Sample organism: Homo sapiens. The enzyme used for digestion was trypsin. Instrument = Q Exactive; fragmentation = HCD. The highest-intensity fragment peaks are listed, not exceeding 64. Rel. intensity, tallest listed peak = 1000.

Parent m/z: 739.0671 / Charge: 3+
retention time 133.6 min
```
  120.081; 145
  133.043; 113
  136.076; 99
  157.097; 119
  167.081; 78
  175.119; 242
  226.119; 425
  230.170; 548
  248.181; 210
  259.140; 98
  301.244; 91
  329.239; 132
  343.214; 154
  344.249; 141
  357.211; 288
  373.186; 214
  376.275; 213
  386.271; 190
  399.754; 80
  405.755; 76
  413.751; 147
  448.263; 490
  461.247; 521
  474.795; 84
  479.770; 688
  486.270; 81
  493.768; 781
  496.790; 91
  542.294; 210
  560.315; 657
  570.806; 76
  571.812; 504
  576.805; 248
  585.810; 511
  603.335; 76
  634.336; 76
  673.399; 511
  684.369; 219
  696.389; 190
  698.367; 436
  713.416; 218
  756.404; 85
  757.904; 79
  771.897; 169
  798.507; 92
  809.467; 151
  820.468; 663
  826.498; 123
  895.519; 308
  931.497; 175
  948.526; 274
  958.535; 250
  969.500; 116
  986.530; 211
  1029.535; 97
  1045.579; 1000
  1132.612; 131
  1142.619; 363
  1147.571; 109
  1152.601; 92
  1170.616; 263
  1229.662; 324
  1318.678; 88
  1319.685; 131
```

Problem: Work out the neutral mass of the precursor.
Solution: Neutral mass: 2214.179 Da; formula: (m/z − 1.00728) × 3.

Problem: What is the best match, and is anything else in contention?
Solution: (tmt)-RPTELC(cam)PSPQFIVGGATR
Confidence in the match: high

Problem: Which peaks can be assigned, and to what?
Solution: 120.081 = immonium F, 133.043 = immonium C(cam), 157.097 = int(VG), 175.119 = y1, 226.119 = int(PQ), 230.170 = intact tag, 259.140 = y2-NH3, 357.211 = b4(2+), 373.186 = int(PQF), 386.271 = b1, 413.751 = b5(2+), 461.247 = y5, 486.270 = int(PQFI), 493.768 = b6(2+), 542.294 = b7(2+), 560.315 = y6, 576.805 = b8-H2O(2+), 585.810 = b8(2+), 634.336 = b9(2+), 673.399 = y7, 696.389 = b4-NH3, 698.367 = b10(2+), 713.416 = b4, 771.897 = b11(2+), 798.507 = a5, 809.467 = b5-NH3, 820.468 = y8, 826.498 = b5, 931.497 = y9-NH3, 948.526 = y9, 958.535 = a6, 969.500 = b6-NH3, 986.530 = b6, 1045.579 = y10, 1132.612 = y11, 1142.619 = a8, 1152.601 = b8-H2O, 1170.616 = b8, 1229.662 = y12